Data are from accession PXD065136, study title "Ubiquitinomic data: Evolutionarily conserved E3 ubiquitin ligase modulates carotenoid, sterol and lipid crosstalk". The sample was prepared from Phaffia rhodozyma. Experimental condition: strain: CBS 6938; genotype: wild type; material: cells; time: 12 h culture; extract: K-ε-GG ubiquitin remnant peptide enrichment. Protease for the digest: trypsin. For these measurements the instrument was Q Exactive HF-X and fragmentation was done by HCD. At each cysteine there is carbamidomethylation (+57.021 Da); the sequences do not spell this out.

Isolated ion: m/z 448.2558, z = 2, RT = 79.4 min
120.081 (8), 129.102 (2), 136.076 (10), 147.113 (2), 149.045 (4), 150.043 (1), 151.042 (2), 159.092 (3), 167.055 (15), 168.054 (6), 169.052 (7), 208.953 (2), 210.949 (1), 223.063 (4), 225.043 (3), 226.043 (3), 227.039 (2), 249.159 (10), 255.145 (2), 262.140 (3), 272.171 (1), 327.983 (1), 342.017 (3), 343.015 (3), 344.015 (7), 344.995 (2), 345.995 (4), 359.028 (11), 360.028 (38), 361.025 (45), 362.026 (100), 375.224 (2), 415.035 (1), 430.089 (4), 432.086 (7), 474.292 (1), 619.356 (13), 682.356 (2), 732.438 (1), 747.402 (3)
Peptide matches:
1) YISLFPR (0.90)
PTMs: none | Formula: C44H66N10O10 | Theoretical neutral mass: 894.4963 Da | Explained intensity: 13% | Cleavages seen: 3 of 6 | Source protein: rRNA-processing protein EFG1 (A0A0F7SME9) | Position in protein: 186-192 | Measured neutral mass: 894.497 Da | Residues whose order the peaks leave open: S3-F5, P6-R7
Peaks accounted for: 272.171 [y2], 619.356 [y5], 732.438 [y6], 255.145 [y2-NH3], 249.159 [a2], 120.081 [imm F], 136.076 [imm Y]